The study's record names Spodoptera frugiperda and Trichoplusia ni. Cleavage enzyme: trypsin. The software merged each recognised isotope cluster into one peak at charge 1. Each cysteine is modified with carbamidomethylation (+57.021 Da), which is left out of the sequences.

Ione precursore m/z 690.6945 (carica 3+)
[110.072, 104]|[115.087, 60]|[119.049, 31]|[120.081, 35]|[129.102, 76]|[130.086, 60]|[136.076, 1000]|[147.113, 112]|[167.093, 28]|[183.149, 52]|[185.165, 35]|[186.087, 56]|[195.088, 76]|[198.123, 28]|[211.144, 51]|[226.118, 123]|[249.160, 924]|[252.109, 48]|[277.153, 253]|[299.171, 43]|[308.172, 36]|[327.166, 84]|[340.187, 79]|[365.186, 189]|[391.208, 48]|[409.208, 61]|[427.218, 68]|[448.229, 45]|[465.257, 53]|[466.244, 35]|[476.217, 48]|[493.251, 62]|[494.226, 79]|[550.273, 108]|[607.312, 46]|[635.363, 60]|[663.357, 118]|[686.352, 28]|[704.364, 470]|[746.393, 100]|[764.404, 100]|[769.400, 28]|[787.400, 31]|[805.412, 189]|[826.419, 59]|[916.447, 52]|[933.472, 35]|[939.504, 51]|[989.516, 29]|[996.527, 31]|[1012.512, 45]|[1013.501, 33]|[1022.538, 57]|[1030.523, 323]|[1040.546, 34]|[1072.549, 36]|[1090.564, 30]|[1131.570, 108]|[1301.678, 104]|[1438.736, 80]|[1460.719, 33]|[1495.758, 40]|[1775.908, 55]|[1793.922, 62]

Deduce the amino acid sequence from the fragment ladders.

Precursor m/z 690.6945 at 3+ works out to 2069.062 Da neutral mass.

With water plus a proton (19.018) as the starting point, the y ladder from the C-terminus reads:
y1 147.113: +128.095 = K
y3 365.186: +218.073 = a mass that would fit A + M(+15.99), or M + S
y4 494.226: +129.040 = E
y5 607.312: +113.086 = L/I
y6 704.364: +97.052 = P
y7 805.412: +101.048 = T
y8 933.472: +128.060 = Q
y9 1030.523: +97.051 = P
y10 1131.570: +101.047 = T
y12 1301.678: +170.108 = a mass that would fit A + V, or G + L/I
y13 1438.736: +137.058 = H
y14 1495.758: +57.022 = G
y 1793.922: +298.164 = a gap, not read here
Delta (MH+ - last y): 276.15 = a mass that would fit L/I + Y

Series: b; read from: N-terminus; start: a proton (1.007):
b2 277.153: +276.146 = a mass that would fit L/I + Y
b 769.400: +492.247 = a gap, not read here
b 826.419: +57.019 = G
b 939.504: +113.085 = L/I
b 1040.546: +101.042 = T

Result: <gap 276.146><gap 298.164>GHGLTPQTPLE<gap 218.073>K, incomplete where a mass is shown. Any L could be I.

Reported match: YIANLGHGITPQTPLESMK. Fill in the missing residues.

276.146: YI, 276.147 by calculation
298.164: ANL, 298.164 by calculation
218.073: SM, 218.073 by calculation
Whole peptide: calculated 2069.062 Da, measured 2069.062.

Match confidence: 99%
Fragment annotation: 147.113 y1 +K, 365.186 y3 +SM, 494.226 y4 +E, 607.312 y5 +L, 704.364 y6 +P, 805.412 y7 +T, 933.472 y8 +Q, 1030.523 y9 +P, 1131.570 y10 +T, 1301.678 y12 +GI, 1438.736 y13 +H, 1495.758 y14 +G, 1793.922 y17 +ANL, 277.153 b2 +YI, 769.400 b7, 826.419 b8 +G, 939.504 b9 +I, 1040.546 b10 +T, 129.102 y1-H2O, 130.086 y1-NH3, 476.217 y4-H2O, 686.352 y6-H2O, 787.400 y7-H2O, 916.447 y8-NH3, 1012.512 y9-H2O, 1013.501 y9-NH3, 1022.538 b10-H2O, 1775.908 b17-NH3, 249.160 a2, 167.093 int(GH-CO), 183.149 int(PL-CO), 186.087 int(AN), 195.088 int(GH), 198.123 int(PQ-CO), 211.144 int(PL), 226.118 int(PQ), 252.109 int(GHG), 299.171 int(IAN), 308.172 int(LGH), 327.166 int(TPQ), 340.187 int(PLE), 427.218 int(PLES), 110.072 imm. H, 136.076 imm. Y